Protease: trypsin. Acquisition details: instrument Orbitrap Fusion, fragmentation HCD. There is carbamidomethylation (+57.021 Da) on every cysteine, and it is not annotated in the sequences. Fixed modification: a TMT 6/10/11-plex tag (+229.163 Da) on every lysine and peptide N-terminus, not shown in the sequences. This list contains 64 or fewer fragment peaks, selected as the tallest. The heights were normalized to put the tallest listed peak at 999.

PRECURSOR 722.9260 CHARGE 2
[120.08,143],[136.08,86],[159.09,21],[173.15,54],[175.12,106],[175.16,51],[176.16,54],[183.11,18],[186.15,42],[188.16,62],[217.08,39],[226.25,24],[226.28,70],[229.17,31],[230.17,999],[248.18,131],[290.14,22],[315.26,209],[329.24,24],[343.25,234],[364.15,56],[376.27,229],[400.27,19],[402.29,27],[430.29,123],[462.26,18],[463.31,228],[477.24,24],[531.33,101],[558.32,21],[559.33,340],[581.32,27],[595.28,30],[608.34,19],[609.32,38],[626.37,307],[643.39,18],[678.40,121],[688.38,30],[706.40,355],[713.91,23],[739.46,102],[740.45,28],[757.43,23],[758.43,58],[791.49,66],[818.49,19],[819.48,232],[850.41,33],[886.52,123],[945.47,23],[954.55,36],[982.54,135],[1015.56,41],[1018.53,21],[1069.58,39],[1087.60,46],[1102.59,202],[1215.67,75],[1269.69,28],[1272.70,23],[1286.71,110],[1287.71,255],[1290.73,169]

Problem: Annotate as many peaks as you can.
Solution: 120.08 = imm. F | 136.08 = imm. Y | 217.08 = internal-SE | 230.17 = tag ion | 315.26 = a1 | 343.25 = b1 | 364.15 = internal-SEF | 376.27 = y1 | 402.29 = a2 | 430.29 = b2 | 463.31 = y2 | 477.24 = internal-SEFI | 531.33 = a3 | 559.33 = b3 | 626.37 = y3 | 678.40 = a4 | 688.38 = b4-H2O | 706.40 = b4 | 713.91 = precursor-H2O(2+) | 739.46 = y4 | 791.49 = a5 | 819.48 = b5 | 886.52 = y5 | 954.55 = a6 | 982.54 = b6 | 1015.56 = y6 | 1069.58 = b7 | 1102.59 = y7

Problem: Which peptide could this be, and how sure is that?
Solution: LSEFIYSK
Reliability: firm, 99%

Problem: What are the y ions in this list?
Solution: y1, y2, y3, y4, y5, y6 and y7.